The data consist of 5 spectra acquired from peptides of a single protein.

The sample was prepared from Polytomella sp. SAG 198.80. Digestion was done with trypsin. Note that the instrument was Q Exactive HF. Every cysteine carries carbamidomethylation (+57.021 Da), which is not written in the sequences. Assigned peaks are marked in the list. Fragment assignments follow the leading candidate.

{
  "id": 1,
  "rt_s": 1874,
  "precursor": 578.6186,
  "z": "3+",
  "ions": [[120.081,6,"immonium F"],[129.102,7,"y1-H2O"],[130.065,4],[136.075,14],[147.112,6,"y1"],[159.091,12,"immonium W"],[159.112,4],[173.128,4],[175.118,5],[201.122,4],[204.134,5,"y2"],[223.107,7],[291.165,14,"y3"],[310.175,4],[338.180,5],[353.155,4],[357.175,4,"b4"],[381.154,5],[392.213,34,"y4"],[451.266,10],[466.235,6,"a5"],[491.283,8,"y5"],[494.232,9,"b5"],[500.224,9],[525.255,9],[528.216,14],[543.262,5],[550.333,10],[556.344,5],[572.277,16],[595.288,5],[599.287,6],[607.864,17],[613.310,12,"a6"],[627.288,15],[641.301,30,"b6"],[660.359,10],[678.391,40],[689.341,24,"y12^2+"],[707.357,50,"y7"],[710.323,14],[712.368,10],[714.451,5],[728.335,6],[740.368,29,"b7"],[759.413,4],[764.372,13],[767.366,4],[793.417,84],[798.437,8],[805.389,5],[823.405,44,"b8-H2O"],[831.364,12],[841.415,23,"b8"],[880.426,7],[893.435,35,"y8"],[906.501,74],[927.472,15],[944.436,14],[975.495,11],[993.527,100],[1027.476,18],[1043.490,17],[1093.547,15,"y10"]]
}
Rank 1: LGAN[+0.9840]HFVTWESVTSGK, 0.90

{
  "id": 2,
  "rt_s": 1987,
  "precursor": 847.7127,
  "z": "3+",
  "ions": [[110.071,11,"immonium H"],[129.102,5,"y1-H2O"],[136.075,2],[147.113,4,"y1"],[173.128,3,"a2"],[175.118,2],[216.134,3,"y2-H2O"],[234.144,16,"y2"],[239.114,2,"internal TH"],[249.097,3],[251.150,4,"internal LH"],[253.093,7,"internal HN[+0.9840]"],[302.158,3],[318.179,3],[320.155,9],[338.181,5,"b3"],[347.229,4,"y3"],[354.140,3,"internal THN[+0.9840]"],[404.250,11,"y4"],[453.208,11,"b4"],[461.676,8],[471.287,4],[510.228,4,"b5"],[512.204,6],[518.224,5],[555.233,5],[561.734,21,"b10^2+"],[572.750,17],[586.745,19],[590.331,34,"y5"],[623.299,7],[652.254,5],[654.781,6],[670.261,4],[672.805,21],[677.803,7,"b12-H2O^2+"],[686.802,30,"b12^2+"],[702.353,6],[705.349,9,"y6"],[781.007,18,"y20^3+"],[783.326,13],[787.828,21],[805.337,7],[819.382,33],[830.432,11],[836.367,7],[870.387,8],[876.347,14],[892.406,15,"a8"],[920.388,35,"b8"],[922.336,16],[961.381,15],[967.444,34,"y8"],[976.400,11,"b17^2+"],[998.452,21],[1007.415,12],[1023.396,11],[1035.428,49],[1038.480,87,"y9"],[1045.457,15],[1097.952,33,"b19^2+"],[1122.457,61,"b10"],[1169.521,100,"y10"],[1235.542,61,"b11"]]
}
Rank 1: VTHN[+0.9840]GLCHSDLHMAFDDWGISK, 0.98

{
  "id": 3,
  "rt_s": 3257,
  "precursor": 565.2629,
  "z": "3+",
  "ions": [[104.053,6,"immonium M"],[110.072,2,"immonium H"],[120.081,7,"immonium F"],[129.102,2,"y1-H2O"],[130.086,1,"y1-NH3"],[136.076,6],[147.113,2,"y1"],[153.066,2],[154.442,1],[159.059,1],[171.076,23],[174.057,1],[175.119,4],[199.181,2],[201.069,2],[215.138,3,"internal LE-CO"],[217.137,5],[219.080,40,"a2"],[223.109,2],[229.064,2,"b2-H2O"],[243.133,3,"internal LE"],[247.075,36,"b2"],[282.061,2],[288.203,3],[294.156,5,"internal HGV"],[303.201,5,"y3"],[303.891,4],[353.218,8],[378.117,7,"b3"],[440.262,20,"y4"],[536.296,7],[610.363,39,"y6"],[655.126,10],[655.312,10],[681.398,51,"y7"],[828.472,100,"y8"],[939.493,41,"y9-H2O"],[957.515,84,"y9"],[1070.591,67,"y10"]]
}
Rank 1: DMMDMLEFAGLHGVK, 0.99

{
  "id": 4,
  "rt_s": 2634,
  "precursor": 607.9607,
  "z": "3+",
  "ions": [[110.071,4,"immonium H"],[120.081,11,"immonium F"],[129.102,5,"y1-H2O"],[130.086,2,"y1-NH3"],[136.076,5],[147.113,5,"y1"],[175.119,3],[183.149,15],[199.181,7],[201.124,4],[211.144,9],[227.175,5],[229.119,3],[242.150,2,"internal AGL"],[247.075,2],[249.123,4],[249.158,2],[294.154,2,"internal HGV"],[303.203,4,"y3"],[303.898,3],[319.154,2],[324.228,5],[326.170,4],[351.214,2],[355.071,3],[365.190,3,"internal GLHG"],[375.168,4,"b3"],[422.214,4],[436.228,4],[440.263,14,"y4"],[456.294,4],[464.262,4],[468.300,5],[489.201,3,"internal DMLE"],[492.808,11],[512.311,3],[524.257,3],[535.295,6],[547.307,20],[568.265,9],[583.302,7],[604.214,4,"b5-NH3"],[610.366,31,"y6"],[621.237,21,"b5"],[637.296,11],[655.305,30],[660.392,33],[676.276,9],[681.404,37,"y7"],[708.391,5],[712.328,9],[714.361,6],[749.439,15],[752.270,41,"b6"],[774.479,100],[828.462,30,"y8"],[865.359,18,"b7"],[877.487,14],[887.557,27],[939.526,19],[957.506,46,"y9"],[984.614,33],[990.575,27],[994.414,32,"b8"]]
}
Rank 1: KDMMDMLEFAGLHGVK, 0.99

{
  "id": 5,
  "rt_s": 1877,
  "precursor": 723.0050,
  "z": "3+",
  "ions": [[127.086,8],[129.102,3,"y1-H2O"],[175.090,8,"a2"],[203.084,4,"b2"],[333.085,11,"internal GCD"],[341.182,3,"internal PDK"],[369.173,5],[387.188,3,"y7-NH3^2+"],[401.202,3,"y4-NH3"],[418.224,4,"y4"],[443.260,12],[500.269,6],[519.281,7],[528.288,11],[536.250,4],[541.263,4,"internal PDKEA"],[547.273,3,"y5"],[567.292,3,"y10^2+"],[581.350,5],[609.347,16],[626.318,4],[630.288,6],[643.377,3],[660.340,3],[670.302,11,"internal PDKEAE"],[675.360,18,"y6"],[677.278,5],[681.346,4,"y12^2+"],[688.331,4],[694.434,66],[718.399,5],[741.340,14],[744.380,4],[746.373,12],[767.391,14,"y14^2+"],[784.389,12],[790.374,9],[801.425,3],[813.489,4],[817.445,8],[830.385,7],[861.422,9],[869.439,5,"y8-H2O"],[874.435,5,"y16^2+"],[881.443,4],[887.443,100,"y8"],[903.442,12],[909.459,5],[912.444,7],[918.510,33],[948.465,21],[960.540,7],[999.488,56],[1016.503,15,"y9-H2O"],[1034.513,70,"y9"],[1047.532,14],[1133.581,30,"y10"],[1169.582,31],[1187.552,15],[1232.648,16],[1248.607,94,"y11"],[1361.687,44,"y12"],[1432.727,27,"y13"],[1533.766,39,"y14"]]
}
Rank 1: AMGCDVTAIDVFPDKEAEAK, 0.99

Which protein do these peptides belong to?
Enoyl reductase (ER) domain-containing protein (PPAR00522_LOCUS15430, A0A7S0VAU5, Polytomella parva).

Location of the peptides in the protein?
VTHNGLCHSDLHMAFDDWGISK (115-136), AMGCDVTAIDVFPDKEAEAK (270-289), LGANHFVTWESVTSGK (291-306), KDMMDMLEFAGLHGVK (374-389), DMMDMLEFAGLHGVK (375-389).

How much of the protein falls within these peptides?
74 of 425 residues covered (17%).